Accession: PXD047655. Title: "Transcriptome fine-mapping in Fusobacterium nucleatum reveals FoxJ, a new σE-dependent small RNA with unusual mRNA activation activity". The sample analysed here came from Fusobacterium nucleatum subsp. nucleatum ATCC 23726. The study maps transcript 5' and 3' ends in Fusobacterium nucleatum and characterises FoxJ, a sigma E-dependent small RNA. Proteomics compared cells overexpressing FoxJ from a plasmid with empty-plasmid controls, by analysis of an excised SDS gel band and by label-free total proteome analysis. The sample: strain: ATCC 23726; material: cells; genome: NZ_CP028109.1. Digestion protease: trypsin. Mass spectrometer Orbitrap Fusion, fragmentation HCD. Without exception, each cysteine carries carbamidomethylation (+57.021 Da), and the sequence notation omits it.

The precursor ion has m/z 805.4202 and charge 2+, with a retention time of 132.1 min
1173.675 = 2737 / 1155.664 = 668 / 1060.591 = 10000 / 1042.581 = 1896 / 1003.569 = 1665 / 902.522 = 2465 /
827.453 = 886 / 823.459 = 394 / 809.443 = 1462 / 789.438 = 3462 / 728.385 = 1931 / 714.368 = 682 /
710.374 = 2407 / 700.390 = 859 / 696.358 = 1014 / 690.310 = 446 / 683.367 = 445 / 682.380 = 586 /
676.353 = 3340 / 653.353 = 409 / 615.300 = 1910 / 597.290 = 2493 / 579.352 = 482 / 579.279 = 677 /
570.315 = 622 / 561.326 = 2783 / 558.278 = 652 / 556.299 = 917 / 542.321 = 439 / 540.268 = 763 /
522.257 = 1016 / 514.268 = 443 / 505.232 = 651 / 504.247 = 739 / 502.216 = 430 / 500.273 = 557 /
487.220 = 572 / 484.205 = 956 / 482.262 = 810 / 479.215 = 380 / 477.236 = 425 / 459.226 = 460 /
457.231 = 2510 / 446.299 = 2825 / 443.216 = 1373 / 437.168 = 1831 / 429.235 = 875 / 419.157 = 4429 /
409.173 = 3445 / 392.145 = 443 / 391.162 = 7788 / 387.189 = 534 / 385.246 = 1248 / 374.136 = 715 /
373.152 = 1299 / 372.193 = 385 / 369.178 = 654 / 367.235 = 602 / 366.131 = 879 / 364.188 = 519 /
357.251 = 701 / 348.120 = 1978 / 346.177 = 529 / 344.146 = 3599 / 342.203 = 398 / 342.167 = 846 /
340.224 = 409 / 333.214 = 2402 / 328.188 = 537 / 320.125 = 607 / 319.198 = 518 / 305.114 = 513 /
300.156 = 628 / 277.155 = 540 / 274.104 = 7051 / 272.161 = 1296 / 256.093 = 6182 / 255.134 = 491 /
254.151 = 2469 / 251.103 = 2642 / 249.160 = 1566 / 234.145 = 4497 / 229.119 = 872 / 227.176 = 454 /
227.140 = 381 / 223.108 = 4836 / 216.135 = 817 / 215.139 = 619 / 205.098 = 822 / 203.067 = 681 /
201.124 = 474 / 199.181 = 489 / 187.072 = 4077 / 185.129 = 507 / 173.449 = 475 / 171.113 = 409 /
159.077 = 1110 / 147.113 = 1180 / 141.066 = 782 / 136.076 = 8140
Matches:
#1 ADSYIGTLIDDLVSK [99%]
Elemental formula: C71H116N16O26
Calculated monoisotopic mass: 1608.8247 Da
Precursor mass error: +0.7 ppm
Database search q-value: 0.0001
Source protein: tRNA uridine 5-carboxymethylaminomethyl modification enzyme MnmG 2 (mnmG2, Q8RI88)
Residues the ladder does not order: A1-D2
Explained peaks:
| m/z | ion |
|---|---|
| 147.113 | y1 |
| 234.145 | y2 |
| 333.214 | y3 |
| 446.299 | y4 |
| 561.326 | y5 |
| 676.353 | y6 |
| 789.438 | y7 |
| 902.522 | y8 |
| 1003.569 | y9 |
| 1060.591 | y10 |
| 1173.675 | y11 |
| 187.072 | b2 |
| 274.104 | b3 |
| 437.168 | b4 |
| 216.135 | y2-H2O |
| 1042.581 | y10-H2O |
| 1155.664 | y11-H2O |
| 256.093 | b3-H2O |
| 419.157 | b4-H2O |
| 690.310 | b7-H2O |
| 159.077 | a2 |
| 409.173 | a4 |
| 171.113 | int(IG) |
| 199.181 | int(LI-CO) |
| 201.124 | int(ID-CO) |
| 203.067 | int(DS) |
| 215.139 | int(TL) |
| 223.108 | int(SY-CO) |
| 227.176 | int(LI) |
| 229.119 | int(ID) |
| 249.160 | int(YI-CO) |
| 251.103 | int(SY) |
| 254.151 | int(IGT-H2O) |
| 272.161 | int(IGT) |
| 277.155 | int(YI) |
| 328.188 | int(DLV) |
| 342.203 | int(LID) |
| 344.146 | int(IDD) |
| 346.177 | int(SYI-H2O) |
| 348.120 | int(DSY-H2O) |
| 364.188 | int(SYI) |
| 366.131 | int(DSY) |
| 385.246 | int(IGTL) |
| 443.216 | int(DDLV) |
| 457.231 | int(LIDD) |
| 479.215 | int(DSYI) |
| 136.076 | immonium Y |